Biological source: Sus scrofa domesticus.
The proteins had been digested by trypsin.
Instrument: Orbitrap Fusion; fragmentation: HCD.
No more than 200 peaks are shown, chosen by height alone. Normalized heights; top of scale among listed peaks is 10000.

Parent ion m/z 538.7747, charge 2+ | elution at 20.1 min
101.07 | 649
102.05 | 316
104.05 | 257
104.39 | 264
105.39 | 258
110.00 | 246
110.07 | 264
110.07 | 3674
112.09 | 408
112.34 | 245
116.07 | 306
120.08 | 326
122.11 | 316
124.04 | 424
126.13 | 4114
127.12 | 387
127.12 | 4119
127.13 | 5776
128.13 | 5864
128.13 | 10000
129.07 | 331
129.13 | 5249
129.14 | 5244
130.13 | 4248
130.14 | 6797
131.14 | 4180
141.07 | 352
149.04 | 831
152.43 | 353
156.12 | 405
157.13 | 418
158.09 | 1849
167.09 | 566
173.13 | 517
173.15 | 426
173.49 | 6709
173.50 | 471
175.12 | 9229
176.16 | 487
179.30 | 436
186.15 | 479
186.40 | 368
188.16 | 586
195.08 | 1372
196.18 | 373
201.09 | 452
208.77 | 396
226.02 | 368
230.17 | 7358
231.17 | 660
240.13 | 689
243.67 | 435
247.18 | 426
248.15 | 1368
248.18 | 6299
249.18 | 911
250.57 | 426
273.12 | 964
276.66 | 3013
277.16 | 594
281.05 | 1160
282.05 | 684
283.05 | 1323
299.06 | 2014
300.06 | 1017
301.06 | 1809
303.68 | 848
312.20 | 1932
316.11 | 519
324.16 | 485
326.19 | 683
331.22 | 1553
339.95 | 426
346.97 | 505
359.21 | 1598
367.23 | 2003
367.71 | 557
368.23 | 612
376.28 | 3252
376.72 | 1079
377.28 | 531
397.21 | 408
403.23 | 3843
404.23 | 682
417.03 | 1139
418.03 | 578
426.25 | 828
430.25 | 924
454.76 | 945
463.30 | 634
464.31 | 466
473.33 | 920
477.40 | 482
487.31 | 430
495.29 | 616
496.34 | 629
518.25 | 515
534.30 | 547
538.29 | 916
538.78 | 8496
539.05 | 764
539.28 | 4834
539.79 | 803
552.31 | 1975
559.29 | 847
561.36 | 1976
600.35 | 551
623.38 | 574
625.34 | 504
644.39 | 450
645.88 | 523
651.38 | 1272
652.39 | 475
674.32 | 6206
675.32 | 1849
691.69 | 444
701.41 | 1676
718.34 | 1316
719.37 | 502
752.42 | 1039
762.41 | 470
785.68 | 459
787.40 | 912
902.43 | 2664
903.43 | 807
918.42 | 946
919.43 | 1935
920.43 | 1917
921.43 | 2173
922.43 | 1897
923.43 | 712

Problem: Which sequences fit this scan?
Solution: [+229.1629]-EAEDLDR
Posterior probability: 99%
Alternative assignments: n/a

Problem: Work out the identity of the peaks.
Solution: 175.12 = y_1, 403.23 = y_3, 518.25 = y_4, 718.34 = y_6, 359.21 = b_1, 430.25 = b_2, 559.29 = b_3, 674.32 = b_4, 787.40 = b_5, 902.43 = b_6, 158.09 = y_1-17, 273.12 = y_2-17, 331.22 = a_1, 538.78 = precursor^2, 316.11 = AED internal, 102.05 = Imm-E, 112.09 = Imm-R-17, 230.17 = intact tag, 126.13 = reporter, 127.12 = reporter, 127.12 = reporter, 127.13 = reporter, 128.13 = reporter, 128.13 = reporter, 129.13 = reporter, 129.14 = reporter, 130.13 = reporter, 130.14 = reporter, 131.14 = reporter, 231.17 = intact tag iso1, 404.23 = y_3 iso1, 539.28 = precursor^2 iso1, 675.32 = b_4 iso1, 903.43 = b_6 iso1

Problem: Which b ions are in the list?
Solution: b1, b2, b3, b4, b5 and b6.